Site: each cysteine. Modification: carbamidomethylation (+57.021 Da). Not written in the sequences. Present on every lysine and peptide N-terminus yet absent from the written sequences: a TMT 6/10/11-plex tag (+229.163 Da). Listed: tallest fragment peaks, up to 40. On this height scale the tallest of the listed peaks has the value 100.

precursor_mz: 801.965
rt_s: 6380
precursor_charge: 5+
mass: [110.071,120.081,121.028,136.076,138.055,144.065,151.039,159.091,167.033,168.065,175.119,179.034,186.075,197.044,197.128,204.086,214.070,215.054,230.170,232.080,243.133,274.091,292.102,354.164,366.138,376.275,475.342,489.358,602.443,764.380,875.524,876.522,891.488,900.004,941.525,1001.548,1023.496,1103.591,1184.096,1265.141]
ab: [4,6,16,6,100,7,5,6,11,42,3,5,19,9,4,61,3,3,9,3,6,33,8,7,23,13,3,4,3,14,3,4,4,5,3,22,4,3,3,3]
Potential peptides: {"NTNFN[Glycan:HexNAc4Hex5NeuAc2]FTELLK isolated at M+2": "good, 90%"}
PTMs: an N-glycan of composition HexNAc4Hex5NeuAc2 on N5; Share of listed intensity explained: 75%; Bond coverage: 3 of 10; Stretches of unproven order: N1-E8
Labelled peaks: 138.055 [oxonium HexNAc fragment], 204.086 [oxonium HexNAc], 168.065 [oxonium HexNAc-2H2O], 274.091 [oxonium NeuAc-H2O], 366.138 [oxonium HexHexNAc], 1001.548 [Y1++], 186.075 [oxonium HexNAc-H2O], 376.275 [y1], 230.170 [cleaved tag], 292.102 [oxonium NeuAc], 144.065 [oxonium HexNAc fragment], 120.081 [imm. F], 243.133 [internal-EL], 900.004 [Y0++], 489.358 [y2], 1265.141 [Y4++], 602.443 [y3], 1184.096 [Y3++]

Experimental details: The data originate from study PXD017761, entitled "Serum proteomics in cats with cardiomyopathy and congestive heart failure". The sample is from Felis catus. Conditions of this sample: material: serum. The peptides come from proteins digested with trypsin. The experiment used Q Exactive as its mass spectrometer.